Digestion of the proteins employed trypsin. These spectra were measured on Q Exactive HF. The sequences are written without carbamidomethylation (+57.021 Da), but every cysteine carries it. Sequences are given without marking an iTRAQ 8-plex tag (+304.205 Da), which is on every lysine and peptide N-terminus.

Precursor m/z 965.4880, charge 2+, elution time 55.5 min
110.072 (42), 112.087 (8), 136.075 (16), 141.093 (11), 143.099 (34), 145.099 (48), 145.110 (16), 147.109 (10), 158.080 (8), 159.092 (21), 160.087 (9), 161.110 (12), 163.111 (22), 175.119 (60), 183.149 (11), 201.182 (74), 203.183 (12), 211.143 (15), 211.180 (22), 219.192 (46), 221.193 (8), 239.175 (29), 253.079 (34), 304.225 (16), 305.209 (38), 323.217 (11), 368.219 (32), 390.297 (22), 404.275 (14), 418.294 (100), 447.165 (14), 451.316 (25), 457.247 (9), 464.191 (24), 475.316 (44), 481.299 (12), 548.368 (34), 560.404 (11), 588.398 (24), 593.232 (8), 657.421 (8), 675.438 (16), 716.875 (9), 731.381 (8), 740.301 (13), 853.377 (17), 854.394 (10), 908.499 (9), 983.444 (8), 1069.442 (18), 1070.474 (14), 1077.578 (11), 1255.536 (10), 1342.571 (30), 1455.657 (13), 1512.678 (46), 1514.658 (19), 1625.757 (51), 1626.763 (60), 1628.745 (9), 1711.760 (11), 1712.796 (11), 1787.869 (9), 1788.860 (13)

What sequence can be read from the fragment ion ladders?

The precursor has m/z 965.4880 and charge 2+, which gives a neutral mass of 1928.961 Da.

With water plus a proton (19.018) as the starting point, the y ladder from the C-terminus reads:
y1 175.119: +156.101 = R
y3 464.191: +289.072 = possibly C(+57.02) + E (order not shown)
y4 593.232: +129.041 = E
y5 740.301: +147.069 = F
y6 853.377: +113.076 = L/I
y8 1069.442: +216.065 = possibly D + T, or E + S (order not shown)
y9 1255.536: +186.094 = W
y10 1342.571: +87.035 = S
y11 1455.657: +113.086 = L/I
y12 1512.678: +57.021 = G
Interval from the last y ion to the full peptide (MH+): 417.29 = L/I with the terminal +304.21

We read the b series from the N-terminus, starting from a proton (1.007):
b1 418.294: +417.287 = L/I with the terminal +304.21
b2 475.316: +57.022 = G
b3 588.398: +113.082 = L/I
b4 675.438: +87.040 = S
b(n) 1077.578: +402.140 = a stretch of undetermined residues

These steps get as far as LGLSW[216.065 Da]LFE[289.072 Da]R, leaving the gaps open. Mass does not tell L from I, so L stands for either.

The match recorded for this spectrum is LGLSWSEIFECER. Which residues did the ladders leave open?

SE weighs 216.075, for the gap of 216.065.
C(+57.02)E weighs 289.073, for the gap of 289.072.
Peptide mass: 1928.961 Da (calculated).

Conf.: almost certain
Annotation: immonium R-NH3 = 112.087, immonium W = 159.092, y1 = 175.119, intact tag = 305.209, a1 = 390.297, b1 = 418.294, y3-NH3 = 447.165, y3 = 464.191, b2 = 475.316, a3 = 560.404, b3 = 588.398, y4 = 593.232, b4-H2O = 657.421, b4 = 675.438, y5 = 740.301, y6 = 853.377, y8 = 1069.442, b7 = 1077.578, y9 = 1255.536, y10 = 1342.571, y11 = 1455.657, y12 = 1512.678